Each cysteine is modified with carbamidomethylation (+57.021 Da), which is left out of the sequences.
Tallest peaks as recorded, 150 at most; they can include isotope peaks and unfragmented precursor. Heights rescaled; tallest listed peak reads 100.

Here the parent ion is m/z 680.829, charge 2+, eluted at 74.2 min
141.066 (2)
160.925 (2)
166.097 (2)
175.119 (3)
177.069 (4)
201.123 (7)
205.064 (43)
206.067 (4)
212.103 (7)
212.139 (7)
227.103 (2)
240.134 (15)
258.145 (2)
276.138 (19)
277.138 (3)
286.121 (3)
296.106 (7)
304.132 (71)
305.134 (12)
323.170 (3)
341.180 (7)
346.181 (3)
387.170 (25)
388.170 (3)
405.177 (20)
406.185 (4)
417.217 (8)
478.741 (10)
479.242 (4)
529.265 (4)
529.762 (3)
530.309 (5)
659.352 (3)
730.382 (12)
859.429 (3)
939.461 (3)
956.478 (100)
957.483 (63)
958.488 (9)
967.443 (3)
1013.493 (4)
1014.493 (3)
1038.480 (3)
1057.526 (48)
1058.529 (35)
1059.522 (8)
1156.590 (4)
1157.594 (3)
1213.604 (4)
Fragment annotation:
175.12,y1+ +R
346.18,y3+ +NG
417.22,y4+ +A
530.31,y5+ +L
659.35,y6+ +E
730.38,y7+ +A
859.43,y8+ +E
956.48,y9+ +P
478.74,y9++
1057.53,y10+ +T
529.27,y10++
1156.59,y11+ +V
1213.60,y12+ +G
205.06,b2+ +M[+15.9949]G
304.13,b3+ +V
405.18,b4+ +T
939.46,y9-NH3+
141.07,b2-CH4SO+
240.13,b3-CH4SO+
286.12,b3-H2O+
341.18,b4-CH4SO+
387.17,b4-H2O+
177.07,a2+
276.14,a3+
201.12,internal VT
227.10,internal PE
258.15,internal GVT
206.07,b2+ isotope
305.13,b3+ isotope
388.17,b4-H2O+ isotope
406.19,b4+ isotope
479.24,y9++ isotope
529.76,y10++ isotope
957.48,y9+ isotope
958.49,y9+ 2nd isotope
1058.53,y10+ isotope
1157.59,y11+ isotope
Peptide call: M[+15.9949]GVTPEAELANGR - 0.99
PTMs: oxidation on M1
Calculated monoisotopic mass: 1359.6453 Da
Share of listed intensity explained: 92%
Bonds covered: 11 of 12
Source protein: Tp-RedCAP (A0ABF7PQ86)
Location: 140-152
Measured neutral mass: 1359.643 Da
Order not shown by the fragments: N11-G12

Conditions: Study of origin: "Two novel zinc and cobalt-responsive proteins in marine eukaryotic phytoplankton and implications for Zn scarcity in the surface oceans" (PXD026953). Conditions of this sample: organism: Thalassiosira pseudonana; strain: CCMP1335; material: whole cells; treatment: zinc added (no cobalt); time: log phase; medium: EDTA-buffered trace metal seawater medium. The protease here was trypsin. Instrument for these spectra: Q Exactive.